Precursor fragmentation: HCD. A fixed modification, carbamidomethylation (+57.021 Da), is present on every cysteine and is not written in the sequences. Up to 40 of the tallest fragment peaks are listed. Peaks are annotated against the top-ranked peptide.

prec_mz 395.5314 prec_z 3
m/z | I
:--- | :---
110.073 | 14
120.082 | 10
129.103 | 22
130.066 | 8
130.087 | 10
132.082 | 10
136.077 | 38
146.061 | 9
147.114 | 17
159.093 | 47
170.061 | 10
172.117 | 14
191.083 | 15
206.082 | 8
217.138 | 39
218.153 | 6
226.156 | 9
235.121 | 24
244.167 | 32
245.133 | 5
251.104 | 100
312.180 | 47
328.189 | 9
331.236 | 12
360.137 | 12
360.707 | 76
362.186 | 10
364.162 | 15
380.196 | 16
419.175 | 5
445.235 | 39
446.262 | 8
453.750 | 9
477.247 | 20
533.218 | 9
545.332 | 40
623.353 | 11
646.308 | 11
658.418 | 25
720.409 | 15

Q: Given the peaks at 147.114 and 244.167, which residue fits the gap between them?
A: The gap is 97.053, which matches proline (P), residue mass 97.053.

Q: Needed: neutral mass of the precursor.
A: Neutral mass: 1183.572 Da; formula: (m/z − 1.00728) × 3.

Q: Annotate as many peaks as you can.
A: immonium H = 110.07 | y1-H2O = 129.10 | y1-NH3 = 130.09 | immonium Y = 136.08 | y1 = 147.11 | immonium W = 159.09 | y2-H2O = 226.16 | PH internal = 235.12 | y2 = 244.17 | a2 = 251.10 | y5(2+) = 312.18 | y6(2+) = 360.71 | HEI-H2O internal = 362.19 | PHE internal = 364.16 | HEI internal = 380.20 | y7-NH3(2+) = 445.24 | y7(2+) = 453.75 | PHEI internal = 477.25 | y5 = 623.35 | y6 = 720.41

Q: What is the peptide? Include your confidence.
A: DYWPHEIPK
Probability correct: 99%

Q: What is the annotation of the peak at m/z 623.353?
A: At m/z 623.353: y5, corresponding to the last 5 residues (HEIPK), charge 1+.

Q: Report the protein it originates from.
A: Non-structural maintenance of chromosomes element 1 homolog (NSMCE1, Q8WV22), residues 233 to 241.

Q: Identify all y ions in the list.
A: y1, y2, y5, y6 and y7.

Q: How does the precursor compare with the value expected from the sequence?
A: Using the theoretical m/z of 395.5293, one obtains an error of +5.2 ppm.